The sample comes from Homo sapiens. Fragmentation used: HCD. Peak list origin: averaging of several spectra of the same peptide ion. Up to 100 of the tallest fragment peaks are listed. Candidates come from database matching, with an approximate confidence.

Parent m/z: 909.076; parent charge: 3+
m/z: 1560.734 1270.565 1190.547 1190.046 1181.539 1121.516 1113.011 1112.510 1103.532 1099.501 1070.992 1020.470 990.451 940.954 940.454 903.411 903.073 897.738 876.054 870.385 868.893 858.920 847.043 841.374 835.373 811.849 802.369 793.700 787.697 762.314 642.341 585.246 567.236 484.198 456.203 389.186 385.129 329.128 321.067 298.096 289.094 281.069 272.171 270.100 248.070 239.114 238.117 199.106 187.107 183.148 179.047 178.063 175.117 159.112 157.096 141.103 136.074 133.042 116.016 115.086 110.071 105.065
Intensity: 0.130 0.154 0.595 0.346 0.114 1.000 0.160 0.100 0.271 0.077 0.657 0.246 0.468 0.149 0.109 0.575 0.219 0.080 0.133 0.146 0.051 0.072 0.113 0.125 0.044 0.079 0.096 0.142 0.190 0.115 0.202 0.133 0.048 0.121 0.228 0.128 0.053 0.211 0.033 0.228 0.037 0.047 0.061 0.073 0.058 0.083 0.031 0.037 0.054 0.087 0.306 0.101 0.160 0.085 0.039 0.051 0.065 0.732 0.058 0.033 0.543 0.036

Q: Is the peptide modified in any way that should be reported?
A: Yes, the following: carbamidomethylation on C3, carbamidomethylation on C7, carbamidomethylation on C12, carbamidomethylation on C17 and carbamidomethylation on C22.

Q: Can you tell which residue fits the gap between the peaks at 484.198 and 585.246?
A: The separation is 101.048, consistent with threonine (T) at residue mass 101.048.

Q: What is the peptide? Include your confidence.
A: VSC[Carbamidomethyl]HTTC[Carbamidomethyl]YRPTC[Carbamidomethyl]VISTC[Carbamidomethyl]PRPLC[Carbamidomethyl]
Estimated probability: 0.99

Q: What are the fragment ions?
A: y1 at 179.047; y3 at 389.186; y5 at 642.341; y6 at 802.369; y7 at 903.411; y8 at 990.451; y9 at 1103.532; y13 at 1560.734; y14^2+ at 858.920; y15^2+ at 940.454; y16^2+ at 1020.470; y17^2+ at 1070.992; y18^2+ at 1121.516; y19^2+ at 1190.046; y19^3+ at 793.700; y20^3+ at 847.043; y21^3+ at 876.054; b2 at 187.107; b4 at 484.198; b5 at 585.246; b12^2+ at 762.314; b13^2+ at 811.849; y18-H2O^2+ at 1112.510; y18-NH3^2+ at 1113.011; y19-NH3^2+ at 1181.539; b3-H2O at 329.128; b5-H2O at 567.236; a2 at 159.112; a4 at 456.203; parent-H2O^3+ at 903.073; int PT at 199.106; int HT at 239.114; int SC[Carbamidomethyl] at 248.070; int C[Carbamidomethyl]H-CO at 270.100; int C[Carbamidomethyl]H at 298.096; int SC[Carbamidomethyl]H at 385.129; immonium H at 110.071; immonium C(cam) at 133.042; immonium Y at 136.074; y15^2+ isotope at 940.954; y19^2+ isotope at 1190.547